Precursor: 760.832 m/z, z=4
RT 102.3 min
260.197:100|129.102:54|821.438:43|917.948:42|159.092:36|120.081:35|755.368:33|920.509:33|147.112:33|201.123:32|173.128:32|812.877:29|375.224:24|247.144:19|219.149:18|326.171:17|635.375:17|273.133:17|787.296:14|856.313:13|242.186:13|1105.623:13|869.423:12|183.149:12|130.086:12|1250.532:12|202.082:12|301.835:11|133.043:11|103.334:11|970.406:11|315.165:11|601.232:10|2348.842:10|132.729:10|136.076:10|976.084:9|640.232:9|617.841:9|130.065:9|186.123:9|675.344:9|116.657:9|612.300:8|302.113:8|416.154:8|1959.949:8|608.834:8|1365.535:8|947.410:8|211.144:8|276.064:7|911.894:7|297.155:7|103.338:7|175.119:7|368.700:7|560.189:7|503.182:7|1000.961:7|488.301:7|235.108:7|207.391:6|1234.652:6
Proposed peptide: ISNWDFC(+57.02)DGSSFDC(+57.02)DEGKVGEFLDLK
Reliability: 99%
Intensity explained: 63% | Bonds covered: 14 of 25 | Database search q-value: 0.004 | Organism: Stylophora pistillata | Residues whose order the peaks leave open: I1-S2, W4-F12, G17-K18, G20-E21
Matched peaks: y1 147.112, y2 260.197, y3 375.224, y4 488.301, y5 635.375, y7 821.438, y8 920.509, y10 1105.623, y11 1234.652, y11 2+ 617.841, y12 2+ 675.344, y13 2+ 755.368, y14 2+ 812.877, b2 201.123, b3 315.165, y1-H2O 129.102, y1-NH3 130.086, y2-H2O 242.186, y11-H2O 2+ 608.834, b3-H2O 297.155, a2 173.128, GK internal 186.123, SN internal 202.082, SF internal 235.108, C(+57.02)D internal 276.064, WD internal 302.113, NWD internal 416.154, immonium F 120.081, immonium C(cam) 133.043, immonium W 159.092

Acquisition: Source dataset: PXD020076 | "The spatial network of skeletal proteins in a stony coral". The sample under study is from Stylophora pistillata. Bleached skeletal powder cross-linked with BS3 (5 or 10 mM), decalcified in 0.5 M EDTA into soluble and insoluble fractions, SDS-PAGE stacked, in-gel trypsin digestion; C18 reversed-phase LC-MS/MS on Q Exactive HF, cross-link search. Sample conditions: material: skeleton (cleaned skeletal powder); treatment: BS3 cross-linking; extract: EDTA-soluble skeletal organic matrix. Protease for the digest: trypsin. Tandem mass spectra were obtained on Q Exactive HF.